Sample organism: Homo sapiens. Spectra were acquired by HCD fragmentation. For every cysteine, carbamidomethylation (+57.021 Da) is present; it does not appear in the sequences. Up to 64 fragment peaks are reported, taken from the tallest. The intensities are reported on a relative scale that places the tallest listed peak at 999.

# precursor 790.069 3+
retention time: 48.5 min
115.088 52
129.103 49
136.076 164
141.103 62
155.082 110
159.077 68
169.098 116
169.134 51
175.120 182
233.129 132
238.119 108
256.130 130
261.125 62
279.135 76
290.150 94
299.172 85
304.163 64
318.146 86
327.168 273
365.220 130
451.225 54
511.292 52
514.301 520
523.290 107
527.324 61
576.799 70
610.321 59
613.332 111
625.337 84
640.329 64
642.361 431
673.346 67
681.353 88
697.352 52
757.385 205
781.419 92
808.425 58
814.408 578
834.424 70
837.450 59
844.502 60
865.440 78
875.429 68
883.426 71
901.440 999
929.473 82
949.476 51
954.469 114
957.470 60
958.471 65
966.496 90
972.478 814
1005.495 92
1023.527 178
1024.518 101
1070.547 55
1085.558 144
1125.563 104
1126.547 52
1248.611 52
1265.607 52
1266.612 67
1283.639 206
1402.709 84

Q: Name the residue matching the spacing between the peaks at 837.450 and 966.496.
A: The residue mass of glutamine (Q) with deamidation is 129.043, which matches the gap of 129.046.

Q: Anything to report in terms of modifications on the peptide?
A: Yes. What should be reported: deamidation on Q10.

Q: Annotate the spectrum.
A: 175.12 [y(1)], 304.16 [y(2)], 514.30 [y(4)], 642.36 [y(5)], 757.39 [y(6)], 814.41 [y(7)], 901.44 [y(8)], 451.23 [y(8)++], 972.48 [y(9)], 1085.56 [y(10)], 673.35 [y(12)++], 1402.71 [y(13)], 159.08 [b(2)], 256.13 [b(3)], 327.17 [b(4)], 523.29 [b(6)], 610.32 [b(7)], 837.45 [b(9)], 966.50 [b(10)], 1283.64 [b(13)], 625.34 [y(5)-NH3], 883.43 [y(8)-H2O], 954.47 [y(9)-H2O], 238.12 [b(3)-H2O], 949.48 [b(10)-NH3], 1005.50 [b(11)-H2O], 1266.61 [b(13)-NH3], 299.17 [a(4)], 141.10 [PA-CO internal], 155.08 [GP internal], 169.10 [PA internal], 233.13 [PY-CO internal], 261.13 [PY internal], 318.15 [GPY internal], 365.22 [PAPV internal], 511.29 [PVSNL internal], 640.33 [PVSNLQ(deam) internal], 136.08 [Y immonium]

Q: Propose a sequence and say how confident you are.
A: {"ASPAPVSNLQ(deam)GPYLASGDQPLER": "90%", "ASPAPVSN(deam)LQGPYLASGDQPLER": "5%"}
Localization is not certain.

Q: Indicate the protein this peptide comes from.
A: Voltage-dependent L-type calcium channel subunit beta-1 (CACNB1, Q02641), residues 435 to 457.